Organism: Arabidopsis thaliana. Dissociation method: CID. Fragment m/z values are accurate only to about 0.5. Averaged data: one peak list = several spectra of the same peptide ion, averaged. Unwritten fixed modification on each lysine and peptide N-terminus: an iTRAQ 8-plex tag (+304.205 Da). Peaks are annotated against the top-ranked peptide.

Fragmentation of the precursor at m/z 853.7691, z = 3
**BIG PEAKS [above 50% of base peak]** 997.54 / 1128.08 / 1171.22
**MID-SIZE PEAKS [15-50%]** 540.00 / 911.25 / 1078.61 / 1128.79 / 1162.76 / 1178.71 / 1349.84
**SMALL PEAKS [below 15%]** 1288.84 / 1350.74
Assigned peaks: 997.54 -> y8, 1078.61 -> b7, 1349.84 -> b10 +VTA, 540.00 -> b7 2+ or y9-H2O 2+, 911.25 -> b16 2+ or y16-H2O 2+, 1350.74 -> b10 13C
Proposed sequence: MVGENNEVTANVGGGSSSNK
Conf.: possible